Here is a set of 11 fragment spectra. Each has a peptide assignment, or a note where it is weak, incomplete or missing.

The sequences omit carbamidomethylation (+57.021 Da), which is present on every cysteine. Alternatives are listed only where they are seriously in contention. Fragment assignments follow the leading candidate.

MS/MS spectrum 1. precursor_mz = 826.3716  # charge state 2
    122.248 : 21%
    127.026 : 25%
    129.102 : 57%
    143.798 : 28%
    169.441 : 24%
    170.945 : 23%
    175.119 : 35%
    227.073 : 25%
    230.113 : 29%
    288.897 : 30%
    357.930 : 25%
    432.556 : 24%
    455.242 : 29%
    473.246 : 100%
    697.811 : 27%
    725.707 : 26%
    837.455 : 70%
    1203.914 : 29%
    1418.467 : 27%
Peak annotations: nothing assigned
Candidates, best first: no confident match

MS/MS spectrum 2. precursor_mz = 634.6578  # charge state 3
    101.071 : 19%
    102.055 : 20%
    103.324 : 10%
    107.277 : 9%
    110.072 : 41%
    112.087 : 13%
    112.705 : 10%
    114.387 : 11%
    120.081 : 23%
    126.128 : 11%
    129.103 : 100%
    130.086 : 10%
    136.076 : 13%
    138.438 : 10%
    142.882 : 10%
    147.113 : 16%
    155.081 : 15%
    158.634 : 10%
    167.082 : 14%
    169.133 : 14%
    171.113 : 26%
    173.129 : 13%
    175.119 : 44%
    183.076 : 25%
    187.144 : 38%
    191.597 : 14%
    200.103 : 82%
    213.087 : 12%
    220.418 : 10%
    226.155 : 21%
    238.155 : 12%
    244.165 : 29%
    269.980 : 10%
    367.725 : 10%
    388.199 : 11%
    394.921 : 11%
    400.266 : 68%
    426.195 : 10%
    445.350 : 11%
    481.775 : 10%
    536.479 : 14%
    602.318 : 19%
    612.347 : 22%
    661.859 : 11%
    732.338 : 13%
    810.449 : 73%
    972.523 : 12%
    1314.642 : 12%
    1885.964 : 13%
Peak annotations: nothing assigned
Candidates, best first: no peptide assigned

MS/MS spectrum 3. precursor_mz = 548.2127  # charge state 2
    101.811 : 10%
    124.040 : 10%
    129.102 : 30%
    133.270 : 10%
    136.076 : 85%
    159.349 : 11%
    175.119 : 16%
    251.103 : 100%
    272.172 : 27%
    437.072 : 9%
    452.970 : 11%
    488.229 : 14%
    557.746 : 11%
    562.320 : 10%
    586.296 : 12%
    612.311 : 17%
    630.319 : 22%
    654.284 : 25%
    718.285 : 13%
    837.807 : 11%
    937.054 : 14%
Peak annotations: nothing assigned
Candidates, best first: not identified

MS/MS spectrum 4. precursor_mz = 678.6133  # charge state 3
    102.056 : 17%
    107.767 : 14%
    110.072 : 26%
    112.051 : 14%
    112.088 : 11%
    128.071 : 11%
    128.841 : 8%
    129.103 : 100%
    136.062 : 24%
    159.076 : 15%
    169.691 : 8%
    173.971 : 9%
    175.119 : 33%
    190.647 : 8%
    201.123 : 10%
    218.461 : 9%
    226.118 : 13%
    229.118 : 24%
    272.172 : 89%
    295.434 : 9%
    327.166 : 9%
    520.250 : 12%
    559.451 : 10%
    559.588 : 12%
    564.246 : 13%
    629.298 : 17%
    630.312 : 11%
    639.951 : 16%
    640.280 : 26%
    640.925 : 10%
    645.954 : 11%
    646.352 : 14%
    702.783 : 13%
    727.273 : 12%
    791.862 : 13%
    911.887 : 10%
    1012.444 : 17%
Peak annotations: nothing assigned
Candidates, best first: unassigned

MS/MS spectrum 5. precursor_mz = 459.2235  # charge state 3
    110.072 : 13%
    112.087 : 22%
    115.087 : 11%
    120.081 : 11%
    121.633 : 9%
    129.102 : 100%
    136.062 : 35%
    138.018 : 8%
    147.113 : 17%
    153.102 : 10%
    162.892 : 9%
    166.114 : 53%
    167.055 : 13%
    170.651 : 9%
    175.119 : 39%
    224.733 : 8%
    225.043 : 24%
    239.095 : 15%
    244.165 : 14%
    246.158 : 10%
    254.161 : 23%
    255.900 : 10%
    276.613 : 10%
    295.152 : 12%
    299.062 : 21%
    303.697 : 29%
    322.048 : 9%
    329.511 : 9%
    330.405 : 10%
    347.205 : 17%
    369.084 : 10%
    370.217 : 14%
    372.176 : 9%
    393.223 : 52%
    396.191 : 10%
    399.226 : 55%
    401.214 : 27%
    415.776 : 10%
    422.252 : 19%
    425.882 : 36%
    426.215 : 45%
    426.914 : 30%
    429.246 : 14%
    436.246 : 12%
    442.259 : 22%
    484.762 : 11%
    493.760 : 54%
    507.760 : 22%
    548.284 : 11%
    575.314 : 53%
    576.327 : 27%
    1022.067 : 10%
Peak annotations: nothing assigned
Candidates, best first: unidentified

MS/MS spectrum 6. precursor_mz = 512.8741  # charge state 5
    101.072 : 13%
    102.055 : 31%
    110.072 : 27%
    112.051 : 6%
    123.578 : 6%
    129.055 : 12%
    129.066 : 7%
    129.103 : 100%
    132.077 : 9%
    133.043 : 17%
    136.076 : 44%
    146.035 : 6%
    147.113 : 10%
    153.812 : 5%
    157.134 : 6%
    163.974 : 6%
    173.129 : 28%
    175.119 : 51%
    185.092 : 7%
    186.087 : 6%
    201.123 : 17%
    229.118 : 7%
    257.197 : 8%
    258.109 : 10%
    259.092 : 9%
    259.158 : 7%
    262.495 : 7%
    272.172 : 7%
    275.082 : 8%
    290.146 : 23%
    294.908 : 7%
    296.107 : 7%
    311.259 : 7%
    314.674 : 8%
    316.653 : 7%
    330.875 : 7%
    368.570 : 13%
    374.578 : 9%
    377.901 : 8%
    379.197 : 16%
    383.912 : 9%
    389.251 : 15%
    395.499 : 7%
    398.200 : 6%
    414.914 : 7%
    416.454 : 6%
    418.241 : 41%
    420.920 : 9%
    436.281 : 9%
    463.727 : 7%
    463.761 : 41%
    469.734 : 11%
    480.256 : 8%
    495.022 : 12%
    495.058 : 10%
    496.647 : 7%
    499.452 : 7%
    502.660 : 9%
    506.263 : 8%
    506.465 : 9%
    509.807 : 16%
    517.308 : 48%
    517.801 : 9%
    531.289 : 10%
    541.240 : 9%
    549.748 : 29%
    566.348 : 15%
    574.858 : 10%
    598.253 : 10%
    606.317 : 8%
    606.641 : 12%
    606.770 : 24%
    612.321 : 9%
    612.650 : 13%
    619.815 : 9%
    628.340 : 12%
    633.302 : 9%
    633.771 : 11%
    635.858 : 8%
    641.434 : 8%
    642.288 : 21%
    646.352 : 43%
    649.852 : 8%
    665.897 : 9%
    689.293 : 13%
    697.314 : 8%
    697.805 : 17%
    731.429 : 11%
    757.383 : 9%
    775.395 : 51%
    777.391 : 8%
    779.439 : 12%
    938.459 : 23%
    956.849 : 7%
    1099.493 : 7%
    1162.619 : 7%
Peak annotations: nothing assigned
Candidates, best first: no peptide assigned

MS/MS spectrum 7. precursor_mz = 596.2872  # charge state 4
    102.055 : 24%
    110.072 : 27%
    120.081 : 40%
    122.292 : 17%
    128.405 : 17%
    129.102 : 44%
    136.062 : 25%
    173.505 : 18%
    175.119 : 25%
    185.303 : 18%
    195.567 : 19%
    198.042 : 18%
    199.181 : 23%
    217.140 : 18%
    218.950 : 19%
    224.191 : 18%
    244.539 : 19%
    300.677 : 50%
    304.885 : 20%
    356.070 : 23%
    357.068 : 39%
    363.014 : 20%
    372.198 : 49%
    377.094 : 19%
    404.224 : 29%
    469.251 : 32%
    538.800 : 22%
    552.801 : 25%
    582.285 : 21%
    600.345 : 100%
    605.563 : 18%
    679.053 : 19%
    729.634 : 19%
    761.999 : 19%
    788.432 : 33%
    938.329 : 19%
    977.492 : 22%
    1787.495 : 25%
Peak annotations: nothing assigned
Candidates, best first: unknown

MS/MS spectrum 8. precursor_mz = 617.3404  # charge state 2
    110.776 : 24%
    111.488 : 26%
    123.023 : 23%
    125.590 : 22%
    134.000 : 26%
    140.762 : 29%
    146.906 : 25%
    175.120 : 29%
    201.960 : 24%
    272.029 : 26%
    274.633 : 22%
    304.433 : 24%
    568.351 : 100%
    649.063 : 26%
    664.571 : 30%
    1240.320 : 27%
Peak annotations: nothing assigned
Candidates, best first: no confident match

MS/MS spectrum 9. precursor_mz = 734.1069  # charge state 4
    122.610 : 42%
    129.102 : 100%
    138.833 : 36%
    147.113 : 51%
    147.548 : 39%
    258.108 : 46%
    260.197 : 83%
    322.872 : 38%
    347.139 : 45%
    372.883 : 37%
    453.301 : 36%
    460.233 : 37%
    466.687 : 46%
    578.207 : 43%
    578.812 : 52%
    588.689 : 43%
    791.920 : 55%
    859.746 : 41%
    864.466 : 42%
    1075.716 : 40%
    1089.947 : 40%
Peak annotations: nothing assigned
Candidates, best first: unassigned

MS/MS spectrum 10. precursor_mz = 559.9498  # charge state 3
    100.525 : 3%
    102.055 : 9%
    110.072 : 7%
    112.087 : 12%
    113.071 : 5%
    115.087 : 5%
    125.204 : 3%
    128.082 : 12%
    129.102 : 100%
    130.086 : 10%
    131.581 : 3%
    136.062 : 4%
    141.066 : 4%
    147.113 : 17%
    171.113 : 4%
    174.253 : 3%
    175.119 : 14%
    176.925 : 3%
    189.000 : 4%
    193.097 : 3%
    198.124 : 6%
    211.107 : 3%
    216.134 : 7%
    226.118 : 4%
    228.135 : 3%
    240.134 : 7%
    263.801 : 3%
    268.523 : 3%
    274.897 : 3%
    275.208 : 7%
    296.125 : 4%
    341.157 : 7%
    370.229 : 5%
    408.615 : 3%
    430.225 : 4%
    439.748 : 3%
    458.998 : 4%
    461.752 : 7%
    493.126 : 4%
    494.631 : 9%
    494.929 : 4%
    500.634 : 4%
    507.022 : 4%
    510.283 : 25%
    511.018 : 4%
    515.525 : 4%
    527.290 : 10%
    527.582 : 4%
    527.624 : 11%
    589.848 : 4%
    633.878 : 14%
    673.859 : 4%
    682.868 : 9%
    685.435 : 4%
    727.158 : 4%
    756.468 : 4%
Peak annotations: nothing assigned
Candidates, best first: unassigned

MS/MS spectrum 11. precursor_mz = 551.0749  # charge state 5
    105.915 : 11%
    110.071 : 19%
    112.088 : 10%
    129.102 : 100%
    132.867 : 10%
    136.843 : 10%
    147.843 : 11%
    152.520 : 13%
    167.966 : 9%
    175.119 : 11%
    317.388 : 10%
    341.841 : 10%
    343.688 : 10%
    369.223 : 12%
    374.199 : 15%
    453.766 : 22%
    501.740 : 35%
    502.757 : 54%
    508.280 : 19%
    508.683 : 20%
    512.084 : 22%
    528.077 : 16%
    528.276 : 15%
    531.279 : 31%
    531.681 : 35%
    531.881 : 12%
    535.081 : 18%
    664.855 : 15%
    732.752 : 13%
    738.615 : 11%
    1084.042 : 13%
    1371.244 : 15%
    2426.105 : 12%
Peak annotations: nothing assigned
Candidates, best first: not identified

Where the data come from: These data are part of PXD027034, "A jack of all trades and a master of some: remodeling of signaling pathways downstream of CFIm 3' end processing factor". The sample is from Homo sapiens. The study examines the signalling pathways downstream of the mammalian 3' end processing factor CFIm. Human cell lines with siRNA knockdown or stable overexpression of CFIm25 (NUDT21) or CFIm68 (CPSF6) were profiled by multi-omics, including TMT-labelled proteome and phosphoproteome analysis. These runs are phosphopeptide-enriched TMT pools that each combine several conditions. Instrument used: Q Exactive HF.